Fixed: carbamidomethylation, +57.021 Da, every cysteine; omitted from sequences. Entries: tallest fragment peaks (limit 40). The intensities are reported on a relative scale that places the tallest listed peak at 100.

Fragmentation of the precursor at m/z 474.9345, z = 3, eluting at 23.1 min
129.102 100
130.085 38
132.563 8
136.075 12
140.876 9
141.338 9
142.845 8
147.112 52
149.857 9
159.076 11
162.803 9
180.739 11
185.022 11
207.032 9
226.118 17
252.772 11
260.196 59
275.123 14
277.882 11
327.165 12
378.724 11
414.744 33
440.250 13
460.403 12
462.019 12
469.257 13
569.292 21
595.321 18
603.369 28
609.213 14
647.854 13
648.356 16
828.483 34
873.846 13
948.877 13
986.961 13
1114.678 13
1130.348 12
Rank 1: KEVTHPQTIELK
Probability: 0.90
Close rivals: none in contention
Modifications: none | Elemental formula: C63H107N17O20 | Matched intensity: 65% | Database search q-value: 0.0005 | Neutral mass: 1421.782 Da
Annotation: 147.112 -> y1 +K, 260.196 -> y2 +L, 603.369 -> y5 +TIE, 828.483 -> y7 +PQ, 414.744 -> y7²⁺, 647.854 -> y11²⁺, 595.321 -> b5, 129.102 -> y1-H2O, 130.085 -> y1-NH3, 440.250 -> b4-H2O, 469.257 -> p-NH3³⁺, 226.118 -> int(PQ), 327.165 -> int(PQT), 569.292 -> int(PQTIE), 648.356 -> y11²⁺ M+1

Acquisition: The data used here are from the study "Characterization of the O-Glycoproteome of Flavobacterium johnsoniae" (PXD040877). Taxon: Flavobacterium johnsoniae UW101. Sample details: strain: UW101; extract: SDS-PAGE gel bands, trypsin digest. Protease: trypsin. Data were collected on Orbitrap Fusion Lumos.